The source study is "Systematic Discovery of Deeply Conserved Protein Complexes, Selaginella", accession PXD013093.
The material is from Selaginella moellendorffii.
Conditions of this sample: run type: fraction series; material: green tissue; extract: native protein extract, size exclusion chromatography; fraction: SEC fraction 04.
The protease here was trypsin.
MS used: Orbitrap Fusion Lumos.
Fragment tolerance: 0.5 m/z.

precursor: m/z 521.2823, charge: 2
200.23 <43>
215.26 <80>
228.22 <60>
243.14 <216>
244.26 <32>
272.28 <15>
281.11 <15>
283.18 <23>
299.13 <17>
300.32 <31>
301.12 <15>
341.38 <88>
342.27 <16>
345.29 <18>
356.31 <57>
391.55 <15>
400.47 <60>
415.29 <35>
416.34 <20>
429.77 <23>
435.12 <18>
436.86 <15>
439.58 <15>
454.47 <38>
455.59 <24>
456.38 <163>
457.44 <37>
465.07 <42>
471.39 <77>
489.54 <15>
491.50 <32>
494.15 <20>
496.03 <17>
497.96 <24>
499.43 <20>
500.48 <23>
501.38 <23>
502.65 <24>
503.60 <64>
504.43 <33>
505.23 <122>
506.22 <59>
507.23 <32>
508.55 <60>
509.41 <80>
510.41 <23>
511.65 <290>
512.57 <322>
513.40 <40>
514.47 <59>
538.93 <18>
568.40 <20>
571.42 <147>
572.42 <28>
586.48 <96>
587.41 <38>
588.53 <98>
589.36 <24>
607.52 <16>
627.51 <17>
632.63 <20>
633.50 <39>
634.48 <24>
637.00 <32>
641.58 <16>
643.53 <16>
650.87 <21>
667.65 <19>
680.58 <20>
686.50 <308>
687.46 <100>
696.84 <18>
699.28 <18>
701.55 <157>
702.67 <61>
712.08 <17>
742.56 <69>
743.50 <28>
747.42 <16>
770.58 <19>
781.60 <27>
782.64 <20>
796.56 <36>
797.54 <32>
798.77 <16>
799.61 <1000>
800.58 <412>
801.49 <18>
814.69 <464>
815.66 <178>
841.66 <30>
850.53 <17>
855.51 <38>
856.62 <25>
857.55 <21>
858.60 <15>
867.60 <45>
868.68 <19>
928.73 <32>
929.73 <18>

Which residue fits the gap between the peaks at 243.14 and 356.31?
It works out to 113.17, which fits leucine or isoleucine (L/I) (residue mass 113.08).

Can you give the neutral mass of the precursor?
It is 1040.550 Da, since (m/z − 1.00728) × 2 gives that value.

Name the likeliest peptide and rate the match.
LELDDPIAR
Reliability: confident, 99%

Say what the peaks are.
{"a2": 215.26, "y2-H2O": 228.22, "b2": 243.14, "y3-H2O": 341.38, "b3": 356.31, "y4": 456.38, "y4+i": 457.44, "b4": 471.39, "prec-H2O^2": 512.57, "y5": 571.42, "y5+i": 572.42, "b5": 586.48, "b5+i": 587.41, "y6": 686.50, "y6+i": 687.46, "y7-H2O": 781.60, "b7": 796.56, "y7": 799.61, "y7+i": 800.58, "b8": 867.60, "b8+i": 868.68}